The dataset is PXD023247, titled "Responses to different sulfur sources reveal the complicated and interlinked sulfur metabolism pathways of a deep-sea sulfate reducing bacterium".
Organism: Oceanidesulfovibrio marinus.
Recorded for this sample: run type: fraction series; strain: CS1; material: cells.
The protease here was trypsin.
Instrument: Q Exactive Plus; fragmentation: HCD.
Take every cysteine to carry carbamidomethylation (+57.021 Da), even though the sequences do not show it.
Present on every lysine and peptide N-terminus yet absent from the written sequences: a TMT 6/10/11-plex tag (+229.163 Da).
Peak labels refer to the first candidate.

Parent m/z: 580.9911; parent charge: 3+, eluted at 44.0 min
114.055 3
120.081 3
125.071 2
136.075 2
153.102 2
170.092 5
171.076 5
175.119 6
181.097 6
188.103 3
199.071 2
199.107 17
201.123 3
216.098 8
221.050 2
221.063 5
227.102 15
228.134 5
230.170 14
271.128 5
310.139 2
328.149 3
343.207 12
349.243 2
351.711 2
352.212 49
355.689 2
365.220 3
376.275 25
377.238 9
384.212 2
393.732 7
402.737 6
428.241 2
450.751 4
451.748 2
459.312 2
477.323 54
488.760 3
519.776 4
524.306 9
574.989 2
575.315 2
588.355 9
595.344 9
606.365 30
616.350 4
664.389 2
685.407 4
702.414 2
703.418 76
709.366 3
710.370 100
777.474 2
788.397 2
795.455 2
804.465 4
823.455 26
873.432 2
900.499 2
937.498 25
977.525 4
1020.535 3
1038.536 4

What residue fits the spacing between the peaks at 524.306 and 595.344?
The difference is 71.038, which corresponds to alanine (A), residue mass 71.037.

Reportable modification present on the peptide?
Nope.

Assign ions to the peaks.
- 376.275: y1
- 477.323: y2
- 606.365: y3
- 703.418: y4
- 352.212: y4^2
- 804.465: y5
- 402.737: y5^2
- 377.238: b1
- 524.306: b2
- 595.344: b3
- 710.370: b4
- 823.455: b5
- 937.498: b6
- 1038.536: b7
- 459.312: y2-H2O
- 588.355: y3-H2O
- 685.407: y4-H2O
- 343.207: y4-H2O^2
- 393.732: y5-H2O^2
- 900.499: y6-H2O
- 450.751: y6-H2O^2
- 1020.535: b7-H2O
- 349.243: a1
- 795.455: a5
- 574.989: prec-H2O^3
- 575.315: prec-NH3^3
- 181.097: int(TP-H2O)
- 188.103: int(NT-CO)
- 199.107: int(TP)
- 216.098: int(NT)
- 227.102: int(PE)
- 228.134: int(IN)
- 310.139: int(TPE-H2O)
- 328.149: int(TPE)
- 120.081: imm. F
- 230.170: whole tag

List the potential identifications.
#1 FFADINTPETK - confident

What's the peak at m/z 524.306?
m/z 524.306 is labelled b2, which refers to the first 2 residues (FF), charge 1+.